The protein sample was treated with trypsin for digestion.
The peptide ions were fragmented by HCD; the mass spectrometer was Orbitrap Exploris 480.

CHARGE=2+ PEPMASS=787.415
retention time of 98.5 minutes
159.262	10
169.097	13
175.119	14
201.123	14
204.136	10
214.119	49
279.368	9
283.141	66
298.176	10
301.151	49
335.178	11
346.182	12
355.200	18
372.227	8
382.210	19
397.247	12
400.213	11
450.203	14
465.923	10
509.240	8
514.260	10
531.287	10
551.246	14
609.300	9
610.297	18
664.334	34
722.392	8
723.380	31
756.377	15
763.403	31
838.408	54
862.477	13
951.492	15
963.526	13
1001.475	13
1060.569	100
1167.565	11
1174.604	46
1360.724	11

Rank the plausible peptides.
VNSVNPTVVLTDMGK - 99%

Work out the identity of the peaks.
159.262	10 [unknown]
169.097	13 [unknown]
175.119	14 [unknown]
201.123	14 [int. TV]
204.136	10 [y2]
214.119	49 [b2]
279.368	9 [unknown]
283.141	66 [b3-H2O]
298.176	10 [int. PTV]
301.151	49 [b3]
335.178	11 [y3]
346.182	12 [unknown]
355.200	18 [unknown]
372.227	8 [a4]
382.210	19 [y7^2]
397.247	12 [int. PTVV]
400.213	11 [b4]
450.203	14 [y4]
465.923	10 [unknown]
509.240	8 [unknown]
514.260	10 [b5]
531.287	10 [unknown]
551.246	14 [y5]
609.300	9 [unknown]
610.297	18 [unknown]
664.334	34 [y6]
722.392	8 [unknown]
723.380	31 [unknown]
756.377	15 [unknown]
763.403	31 [y7]
838.408	54 [unknown]
862.477	13 [y8]
951.492	15 [unknown]
963.526	13 [y9]
1001.475	13 [unknown]
1060.569	100 [y10]
1167.565	11 [unknown]
1174.604	46 [y11]
1360.724	11 [y13]
Probably mixed in: KPGM(ox)FFNPEESELDLTYGNR [z=3] - y1 (175.119); y3 (346.182); y5 (610.297); y6 (723.380); y7 (838.408); y8 (951.492); y10 (1167.565)